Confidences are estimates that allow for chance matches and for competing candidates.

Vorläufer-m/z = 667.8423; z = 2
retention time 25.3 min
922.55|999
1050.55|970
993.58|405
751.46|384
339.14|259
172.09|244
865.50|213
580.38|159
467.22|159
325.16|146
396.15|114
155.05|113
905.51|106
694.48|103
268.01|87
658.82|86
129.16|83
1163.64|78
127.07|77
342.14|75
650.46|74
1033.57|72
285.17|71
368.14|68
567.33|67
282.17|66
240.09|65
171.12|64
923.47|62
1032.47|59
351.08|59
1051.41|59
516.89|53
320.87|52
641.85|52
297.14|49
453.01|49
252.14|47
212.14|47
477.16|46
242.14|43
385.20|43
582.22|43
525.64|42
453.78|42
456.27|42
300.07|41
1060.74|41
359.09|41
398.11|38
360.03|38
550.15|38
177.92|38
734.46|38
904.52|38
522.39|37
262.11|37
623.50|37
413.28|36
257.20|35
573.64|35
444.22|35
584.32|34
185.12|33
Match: GNLGAGNGNLQGPR[+10.0083]
Assignment confidence: very strong, 99%
Error: -1.9 ppm; Share of listed intensity explained: 77%; Bonds covered: 12 of 13; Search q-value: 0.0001; Protein match: Matrin-3 (MATR3, P43243); Protein positions: 374-387; Taxon: Homo sapiens; Neutral mass: 1333.670 Da; Residues whose order the peaks leave open: G1-N2
Interpreted peaks: {"155.05": "b2-NH3", "172.09": "b2", "185.12": "y1", "257.20": "a3", "268.01": "b3-NH3", "282.17": "y2", "285.17": "b3", "325.16": "b4-NH3", "339.14": "y3", "342.14": "b4", "385.20": "a5", "396.15": "b5-NH3", "413.28": "b5", "467.22": "y4", "567.33": "b7-NH3", "580.38": "y5", "584.32": "b7", "658.82": "prec-H2O^2", "694.48": "y6", "734.46": "y7-NH3", "751.46": "y7", "865.50": "y8", "904.52": "y9-H2O", "905.51": "y9-NH3", "922.55": "y9", "923.47": "y9 13C", "993.58": "y10", "1033.57": "y11-NH3", "1050.55": "y11", "1051.41": "y11 13C", "1163.64": "y12"}

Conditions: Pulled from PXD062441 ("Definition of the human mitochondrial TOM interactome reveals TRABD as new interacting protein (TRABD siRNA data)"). The analysed material came from Homo sapiens. Sample conditions: strain: HEK293 Flp-In T-REx; material: whole cell lysate; medium: SILAC DMEM high glucose with 10% dialyzed FBS; time: 72 h after siRNA transfection; silac mix: TRABD siRNA versus non-targeting siRNA. Cleaved with trypsin. Measured on Orbitrap Ascend (HCD). The fragment scans are low resolution (about ±0.5 m/z).